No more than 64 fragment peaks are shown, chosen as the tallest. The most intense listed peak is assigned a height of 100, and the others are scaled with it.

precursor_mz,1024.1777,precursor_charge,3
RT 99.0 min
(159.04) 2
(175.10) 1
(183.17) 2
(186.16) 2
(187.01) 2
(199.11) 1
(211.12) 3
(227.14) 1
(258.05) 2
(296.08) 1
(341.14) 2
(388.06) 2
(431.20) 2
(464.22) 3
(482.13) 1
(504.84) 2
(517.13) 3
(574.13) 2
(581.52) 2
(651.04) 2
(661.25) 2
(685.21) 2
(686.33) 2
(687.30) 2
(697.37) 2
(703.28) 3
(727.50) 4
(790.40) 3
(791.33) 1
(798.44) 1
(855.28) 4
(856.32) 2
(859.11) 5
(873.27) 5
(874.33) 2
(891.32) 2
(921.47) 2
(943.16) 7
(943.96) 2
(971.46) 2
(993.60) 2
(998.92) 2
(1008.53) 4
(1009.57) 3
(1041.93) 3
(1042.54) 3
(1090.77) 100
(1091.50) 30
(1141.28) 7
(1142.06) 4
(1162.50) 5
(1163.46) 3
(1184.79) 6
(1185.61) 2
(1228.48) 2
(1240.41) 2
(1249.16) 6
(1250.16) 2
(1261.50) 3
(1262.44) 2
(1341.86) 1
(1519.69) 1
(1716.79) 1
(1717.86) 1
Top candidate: SVSDGQESTPPTPAPTSGIVGALMEVMQKR
Assignment confidence: near certain
Lower-ranked matches: none close
Mods: none; Molecular formula: C129H216N36O46S2; Calculated mass: 3069.5111 Da; Error: +0.1 ppm; Explained intensity: 59%; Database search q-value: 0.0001; Protein: Actin nucleation-promoting factor WASL (Wasl, Q91YD9); Protein positions: 445-474; Taxon: Mus musculus; Neutral mass: 3069.511 Da
Peak annotations:
921.47  y_7
1162.50  y_10
1261.50  y_11
859.11  y_16^2
943.16  y_18^2
993.60  y_19^2
1042.54  y_20^2
1090.77  y_21^2
727.50  y_21^3
1184.79  y_23^2
1249.16  y_24^2
187.01  b_2
574.13  b_6
703.28  b_7
891.32  b_9
685.21  b_7-H2O
873.27  b_9-H2O
159.04  a_2
874.33  b_9-H2O M+1
1163.46  y_10 M+1
1262.44  y_11 M+1

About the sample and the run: Taxon: Mus musculus. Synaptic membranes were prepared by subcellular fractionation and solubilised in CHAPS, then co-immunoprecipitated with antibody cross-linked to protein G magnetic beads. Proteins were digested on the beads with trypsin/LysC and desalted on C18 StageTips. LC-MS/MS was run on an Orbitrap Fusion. Experimental condition: strain: Swiss; material: brain synaptic membrane fraction; time: postnatal day 15; extract: co-immunoprecipitation, on-bead tryptic digest. Proteolysis was carried out with trypsin. For these measurements the instrument was Orbitrap Fusion and fragmentation was done by HCD. The fragment scans are low resolution (about ±0.5 m/z).